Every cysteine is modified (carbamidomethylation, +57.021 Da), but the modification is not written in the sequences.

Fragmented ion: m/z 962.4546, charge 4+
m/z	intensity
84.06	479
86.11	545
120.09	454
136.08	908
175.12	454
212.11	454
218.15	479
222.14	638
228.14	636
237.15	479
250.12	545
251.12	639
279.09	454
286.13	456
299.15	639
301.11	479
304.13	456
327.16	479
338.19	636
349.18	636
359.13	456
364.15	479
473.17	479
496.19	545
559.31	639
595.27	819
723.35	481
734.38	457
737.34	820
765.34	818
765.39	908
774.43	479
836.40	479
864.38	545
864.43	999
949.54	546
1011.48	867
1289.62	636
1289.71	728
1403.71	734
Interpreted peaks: 949.54 [y7]; 1289.71 [y10]; 1403.71 [y11]; 723.35 [y18(3+)]; 765.34 [b7]; 864.43 [b8]; 1011.48 [b9]; 364.15 [int. YEA]
Sequence: IGVHDNEVFQTLYYEAMM(ox)TGQNPENLIEQYRK [doubtful]; IGVHDNEVFQTLYYEAM(ox)MTGQNPENLIEQYRK [doubtful]
Too few site-determining ions to place the modification firmly.
Observed mass: 3845.789 Da

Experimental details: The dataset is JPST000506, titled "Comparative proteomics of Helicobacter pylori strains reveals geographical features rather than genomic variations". Recorded for this sample: organism: Helicobacter pylori. Proteins were cut into peptides with trypsin.